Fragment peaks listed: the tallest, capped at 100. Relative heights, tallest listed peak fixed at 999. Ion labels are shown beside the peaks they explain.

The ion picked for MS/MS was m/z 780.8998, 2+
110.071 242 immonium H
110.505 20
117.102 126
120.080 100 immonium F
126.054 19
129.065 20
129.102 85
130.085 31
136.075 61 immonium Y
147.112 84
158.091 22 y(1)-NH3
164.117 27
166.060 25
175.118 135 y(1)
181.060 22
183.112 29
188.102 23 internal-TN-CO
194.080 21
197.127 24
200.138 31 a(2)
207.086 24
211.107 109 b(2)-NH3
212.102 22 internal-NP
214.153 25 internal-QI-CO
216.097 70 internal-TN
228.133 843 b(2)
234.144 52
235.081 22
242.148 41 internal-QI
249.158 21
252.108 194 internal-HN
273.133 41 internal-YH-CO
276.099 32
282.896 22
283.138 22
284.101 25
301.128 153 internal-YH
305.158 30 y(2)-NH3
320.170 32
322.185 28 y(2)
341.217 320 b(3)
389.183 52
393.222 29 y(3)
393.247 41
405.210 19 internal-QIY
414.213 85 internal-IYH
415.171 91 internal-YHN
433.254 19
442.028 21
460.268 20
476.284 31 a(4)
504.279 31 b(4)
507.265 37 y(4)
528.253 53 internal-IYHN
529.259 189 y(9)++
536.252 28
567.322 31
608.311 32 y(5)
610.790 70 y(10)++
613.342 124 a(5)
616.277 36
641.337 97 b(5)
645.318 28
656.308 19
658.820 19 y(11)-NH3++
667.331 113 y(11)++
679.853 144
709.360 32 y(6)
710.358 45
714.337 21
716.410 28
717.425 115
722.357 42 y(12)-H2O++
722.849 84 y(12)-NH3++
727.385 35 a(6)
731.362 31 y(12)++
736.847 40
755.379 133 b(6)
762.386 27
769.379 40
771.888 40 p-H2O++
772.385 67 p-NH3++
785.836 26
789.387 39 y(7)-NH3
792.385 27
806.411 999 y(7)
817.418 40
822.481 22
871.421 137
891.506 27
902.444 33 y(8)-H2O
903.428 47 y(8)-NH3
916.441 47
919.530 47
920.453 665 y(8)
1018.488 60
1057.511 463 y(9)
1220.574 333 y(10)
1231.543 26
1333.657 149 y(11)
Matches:
- VQIYHNPTTNAFR, probability 0.99
Calculated monoisotopic mass: 1559.7845 Da; Error: +0.4 ppm; Bond coverage: 12 of 12; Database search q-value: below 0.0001; Protein match: Vasodilator-stimulated phosphoprotein (vaspb, A0A671V2Q8); Location: 36-48; Organism: Sparus aurata

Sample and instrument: The sample analysed here came from Sparus aurata. Sample details: material: skin mucus; treatment: hypoxia. The protease here was trypsin. Tandem mass spectra were obtained on Q Exactive.